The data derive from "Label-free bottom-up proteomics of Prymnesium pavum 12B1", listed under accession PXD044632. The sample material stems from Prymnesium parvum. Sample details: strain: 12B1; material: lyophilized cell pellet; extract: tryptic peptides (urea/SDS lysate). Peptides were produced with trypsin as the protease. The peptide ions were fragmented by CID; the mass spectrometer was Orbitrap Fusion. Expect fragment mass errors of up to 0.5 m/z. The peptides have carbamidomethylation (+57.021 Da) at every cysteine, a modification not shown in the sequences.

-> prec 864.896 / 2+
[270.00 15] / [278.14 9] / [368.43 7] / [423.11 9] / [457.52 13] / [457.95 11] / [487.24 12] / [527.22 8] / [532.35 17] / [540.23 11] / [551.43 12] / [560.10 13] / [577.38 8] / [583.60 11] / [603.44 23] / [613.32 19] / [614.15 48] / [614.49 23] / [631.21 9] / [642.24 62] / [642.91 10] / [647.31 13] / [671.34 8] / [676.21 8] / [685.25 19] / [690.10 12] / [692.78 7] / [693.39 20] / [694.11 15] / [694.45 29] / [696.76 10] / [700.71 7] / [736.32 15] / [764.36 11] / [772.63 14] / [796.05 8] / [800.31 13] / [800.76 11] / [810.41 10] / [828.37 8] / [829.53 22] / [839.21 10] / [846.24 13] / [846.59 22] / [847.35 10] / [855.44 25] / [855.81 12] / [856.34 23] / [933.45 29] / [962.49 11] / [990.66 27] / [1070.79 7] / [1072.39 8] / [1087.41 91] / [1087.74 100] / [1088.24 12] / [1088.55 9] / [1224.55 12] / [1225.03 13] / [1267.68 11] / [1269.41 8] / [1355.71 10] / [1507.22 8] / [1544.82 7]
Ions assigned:
y11 1087.74
b5 642.24
a5 or b12 2+ 614.15
y9 933.45
y10 990.66
y15 2+ 829.53
y5 560.10
y6 647.31
b4-H2O 487.24
y12 1224.55
precursor-H2O 2+ 855.81
b7 796.05
y13 2+ 692.78
y14 1544.82
Sequences that fit:
- ALCCHPGATNSGLQSR (prob. 99%)
Mods: only the fixed ones; Molecular formula: C68H113N25O24S2; Protein match: Protochlorophyllide reductase (AB1Y20_000445, A0AB34K4W9); Neutral mass: 1727.777 Da